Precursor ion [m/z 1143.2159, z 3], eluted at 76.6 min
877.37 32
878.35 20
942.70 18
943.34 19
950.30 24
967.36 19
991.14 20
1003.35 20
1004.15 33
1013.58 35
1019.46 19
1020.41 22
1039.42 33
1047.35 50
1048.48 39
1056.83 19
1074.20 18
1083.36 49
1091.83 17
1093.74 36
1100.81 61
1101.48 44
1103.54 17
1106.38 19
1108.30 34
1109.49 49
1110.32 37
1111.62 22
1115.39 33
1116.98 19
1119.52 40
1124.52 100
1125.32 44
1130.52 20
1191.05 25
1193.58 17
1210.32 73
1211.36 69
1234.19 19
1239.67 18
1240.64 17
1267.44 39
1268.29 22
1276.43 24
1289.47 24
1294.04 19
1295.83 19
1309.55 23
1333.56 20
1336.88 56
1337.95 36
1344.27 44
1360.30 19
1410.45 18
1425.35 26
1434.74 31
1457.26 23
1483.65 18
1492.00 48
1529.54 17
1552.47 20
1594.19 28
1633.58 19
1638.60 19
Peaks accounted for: y8 at 877.37, y10 +GI at 1047.35, y11 +Y at 1210.32, y12 +V at 1309.55, y13 +T at 1410.45, y15 +NN at 1638.60, y28^2+ at 1529.54, y29^2+ +E at 1594.19, b14 at 1633.58, b20^2+ at 1109.49, b21^2+ +Y at 1191.05, b23^2+ +GI at 1276.43, b24^2+ +D at 1333.56, b26^2+ +AM at 1434.74, b27^2+ +N at 1492.00, b9-H2O at 1039.42, b25-H2O^2+ at 1360.30, y8 isotope at 878.35, y10 isotope at 1048.48, y11 isotope at 1211.36
Candidate peptides:
1. LQEESDLELAKETFGVNNTVYGIDAMNPSSR [90%]
Modifications: none
Elemental formula: C146H231N39O54S
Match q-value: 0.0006
Precursor neutral mass: 3426.626 Da

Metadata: Enzyme used for proteolysis: trypsin. The peptide ions were fragmented by CID. Fragment m/z values are accurate only to about 0.5.